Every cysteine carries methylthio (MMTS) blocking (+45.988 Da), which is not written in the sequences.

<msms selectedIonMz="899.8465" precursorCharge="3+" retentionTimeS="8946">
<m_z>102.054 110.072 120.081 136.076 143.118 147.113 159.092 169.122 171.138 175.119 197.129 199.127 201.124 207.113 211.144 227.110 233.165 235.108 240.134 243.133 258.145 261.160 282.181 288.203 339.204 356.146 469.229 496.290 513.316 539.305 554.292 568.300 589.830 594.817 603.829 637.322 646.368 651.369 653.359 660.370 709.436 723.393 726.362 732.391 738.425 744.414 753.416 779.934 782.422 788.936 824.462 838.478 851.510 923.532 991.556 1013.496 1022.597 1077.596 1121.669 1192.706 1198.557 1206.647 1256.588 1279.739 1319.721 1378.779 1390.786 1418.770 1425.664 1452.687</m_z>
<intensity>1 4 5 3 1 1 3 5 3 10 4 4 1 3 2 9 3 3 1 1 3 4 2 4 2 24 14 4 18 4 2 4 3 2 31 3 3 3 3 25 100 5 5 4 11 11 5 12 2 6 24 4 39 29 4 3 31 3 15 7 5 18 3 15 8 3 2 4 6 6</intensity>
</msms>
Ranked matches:
1. GRPVGTAVLPEELVSAVVVDPVPGAIR	confident, 99%
Error: -1.8 ppm
Intensity explained: 80%
Bonds covered: 15 of 26
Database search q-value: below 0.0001
Taxon: Gallus gallus
Precursor neutral mass: 2696.518 Da
Order not fixed by the main ion series: G1-V8, P10-E11, P21-V22, P23-A25
Assigned peaks: {"y1": 175.119, "y2": 288.203, "y5": 513.316, "y7": 709.436, "y8": 824.462, "y9": 923.532, "y10": 1022.597, "y11": 1121.669, "y12": 1192.706, "y13": 1279.739, "b8": 738.425, "b9": 851.510, "b11": 1077.596, "b11(2+)": 539.305, "b12": 1206.647, "b12(2+)": 603.829, "b13": 1319.721, "b13(2+)": 660.370, "b15(2+)": 753.416, "b16(2+)": 788.936, "b17(2+)": 838.478, "y5-NH3": 496.290, "b12-H2O(2+)": 594.817, "b13-H2O(2+)": 651.369, "b15-H2O(2+)": 744.414, "b16-H2O(2+)": 779.934, "internal PV": 197.129, "internal LP": 211.144, "internal VGT-H2O": 240.134, "internal EL": 243.133, "internal VGT": 258.145, "internal PGAI": 339.204, "internal PEE": 356.146, "internal LPEE": 469.229, "internal PEELV": 568.300, "imm E": 102.054}

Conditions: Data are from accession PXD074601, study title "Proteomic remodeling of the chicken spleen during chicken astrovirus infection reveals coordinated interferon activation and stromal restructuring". Taxonomy: Gallus gallus. The sample: strain: specific-pathogen-free White Leghorn; material: spleen; time: 4 days post-infection. Proteins were digested with trypsin. Data were collected on Q Exactive.